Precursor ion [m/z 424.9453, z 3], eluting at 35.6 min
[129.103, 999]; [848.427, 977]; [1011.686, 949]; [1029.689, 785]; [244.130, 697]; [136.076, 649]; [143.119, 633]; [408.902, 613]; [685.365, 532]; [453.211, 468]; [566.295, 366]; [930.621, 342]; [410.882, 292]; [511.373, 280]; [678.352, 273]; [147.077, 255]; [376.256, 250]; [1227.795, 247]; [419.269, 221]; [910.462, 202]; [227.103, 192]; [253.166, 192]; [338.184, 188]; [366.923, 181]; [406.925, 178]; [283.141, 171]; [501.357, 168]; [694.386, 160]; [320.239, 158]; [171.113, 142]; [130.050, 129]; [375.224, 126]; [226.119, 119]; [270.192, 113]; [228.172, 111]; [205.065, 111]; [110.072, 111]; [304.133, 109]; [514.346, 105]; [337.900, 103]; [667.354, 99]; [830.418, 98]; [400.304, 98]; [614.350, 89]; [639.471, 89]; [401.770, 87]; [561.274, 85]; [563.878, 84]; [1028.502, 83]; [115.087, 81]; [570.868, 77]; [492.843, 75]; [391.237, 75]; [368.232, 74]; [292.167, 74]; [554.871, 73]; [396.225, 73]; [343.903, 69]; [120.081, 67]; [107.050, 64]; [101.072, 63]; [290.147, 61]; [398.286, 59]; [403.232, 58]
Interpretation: LRLKKYKVPQ
ID confidence: high
Modified residues: none; Elemental formula: C60H105N17O13; Monoisotopic mass: 1271.8078 Da; Matched intensity: 38%; Bond coverage: 7 of 9; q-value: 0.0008; Organism: Bos taurus; Order not shown by the fragments: L1-R2, L3-K4
Annotated peaks: 101.072 -> immonium Q | 130.050 -> y1-NH3 | 136.076 -> immonium Y | 147.077 -> y1 | 226.119 -> y2-H2O | 227.103 -> y2-NH3 | 244.130 -> y2 | 253.166 -> b2-NH3 | 270.192 -> b2 | 320.239 -> b5²⁺ | 391.237 -> int. YKV | 398.286 -> int. RLK | 401.770 -> b6²⁺ | 419.269 -> prec-NH3³⁺ | 511.373 -> b4 | 554.871 -> b9-H2O²⁺ | 563.878 -> b9²⁺ | 639.471 -> b5 | 930.621 -> b7 | 1011.686 -> b8-H2O | 1029.689 -> b8

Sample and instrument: The sample derives from Homo sapiens. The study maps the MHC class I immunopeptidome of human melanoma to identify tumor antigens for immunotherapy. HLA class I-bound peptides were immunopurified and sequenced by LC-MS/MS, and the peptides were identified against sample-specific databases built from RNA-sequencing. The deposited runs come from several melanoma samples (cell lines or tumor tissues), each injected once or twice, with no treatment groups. Experimental condition: extract: MHC class I immunoprecipitated peptides. No digest: the peptides were measured without adding a protease. The mass spectrometer used for acquisition was orbitrap.